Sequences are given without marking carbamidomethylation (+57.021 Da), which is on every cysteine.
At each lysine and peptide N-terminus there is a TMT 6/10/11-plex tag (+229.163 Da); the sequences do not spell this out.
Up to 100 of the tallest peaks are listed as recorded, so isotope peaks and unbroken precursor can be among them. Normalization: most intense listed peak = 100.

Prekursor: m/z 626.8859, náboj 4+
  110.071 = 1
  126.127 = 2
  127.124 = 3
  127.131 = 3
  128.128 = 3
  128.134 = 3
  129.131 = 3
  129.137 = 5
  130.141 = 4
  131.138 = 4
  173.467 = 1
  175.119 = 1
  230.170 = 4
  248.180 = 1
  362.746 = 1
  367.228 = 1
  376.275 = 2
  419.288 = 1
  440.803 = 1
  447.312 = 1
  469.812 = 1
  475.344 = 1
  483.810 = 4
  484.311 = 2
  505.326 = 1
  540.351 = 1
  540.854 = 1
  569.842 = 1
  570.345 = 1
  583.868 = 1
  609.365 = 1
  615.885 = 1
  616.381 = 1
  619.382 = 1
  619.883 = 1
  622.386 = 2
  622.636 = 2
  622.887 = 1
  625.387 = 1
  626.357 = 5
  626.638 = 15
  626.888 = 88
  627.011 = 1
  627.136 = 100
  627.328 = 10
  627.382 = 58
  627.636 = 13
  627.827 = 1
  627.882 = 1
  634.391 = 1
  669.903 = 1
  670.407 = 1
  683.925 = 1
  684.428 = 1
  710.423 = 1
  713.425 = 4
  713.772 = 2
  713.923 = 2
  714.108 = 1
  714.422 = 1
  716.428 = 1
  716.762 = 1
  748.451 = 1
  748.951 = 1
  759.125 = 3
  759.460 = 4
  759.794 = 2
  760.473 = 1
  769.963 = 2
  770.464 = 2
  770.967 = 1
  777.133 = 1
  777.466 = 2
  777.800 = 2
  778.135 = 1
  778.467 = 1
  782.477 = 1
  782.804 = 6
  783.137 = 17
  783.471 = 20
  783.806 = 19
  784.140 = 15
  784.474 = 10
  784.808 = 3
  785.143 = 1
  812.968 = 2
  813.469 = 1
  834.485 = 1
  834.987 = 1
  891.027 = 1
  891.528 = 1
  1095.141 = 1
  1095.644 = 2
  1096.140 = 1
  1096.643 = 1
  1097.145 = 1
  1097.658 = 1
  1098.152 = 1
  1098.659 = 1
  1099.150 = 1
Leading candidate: HKLEISTVEEFKK
Est. probability: 0.99
Other possibilities: none found
Modifications: only the fixed ones; Calculated monoisotopic mass: 2503.5185 Da; Explained intensity: 68%; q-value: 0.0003; From protein: T-complex protein 1 subunit epsilon (CTHT_0044220, G0S918); Position in protein: 270-282; Species: Chaetomium thermophilum
Interpreted peaks: y1+ = 376.275, y3++ = 440.803, y4++ = 505.326, y5++ = 569.842, y6++ = 619.382, y7++ = 669.903, y8++ = 713.425, y9++ = 769.963, y10++ = 834.485, y11++ = 891.027, b1+ = 367.228, b2++ = 362.746, b3++ = 419.288, b4++ = 483.810, b5++ = 540.351, b6++ = 583.868, b7++ = 634.391, b8++ = 683.925, b9++ = 748.451, b10++ = 812.968, b12+++ = 710.423, prec-H2O++++ = 622.386, prec-NH3++++ = 622.636, prec++++ = 626.888, immonium H = 110.071, cleaved tag = 230.170, tag reporter = 126.127, tag reporter = 127.124, tag reporter = 127.131, tag reporter = 128.128, tag reporter = 128.134, tag reporter = 129.131, tag reporter = 129.137, tag reporter = 130.141, tag reporter = 131.138, b4++ iso1 = 484.311, b5++ iso1 = 540.854, y5++ iso1 = 570.345, y6++ iso1 = 619.883, prec-NH3++++ iso1 = 622.887, prec++++ iso1 = 627.136, prec++++ iso2 = 627.382, prec++++ iso3 = 627.636, y7++ iso1 = 670.407, b8++ iso1 = 684.428, y8++ iso1 = 713.923, y8++ iso2 = 714.422, b9++ iso1 = 748.951, y9++ iso1 = 770.464, y9++ iso2 = 770.967, b10++ iso1 = 813.469, y10++ iso1 = 834.987, y11++ iso1 = 891.528

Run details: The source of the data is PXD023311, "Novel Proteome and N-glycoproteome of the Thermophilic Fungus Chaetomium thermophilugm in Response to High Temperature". Material from Thermochaetoides thermophila was analysed. The enzyme used for digestion was trypsin. Instrument: Q Exactive Plus; fragmentation: HCD.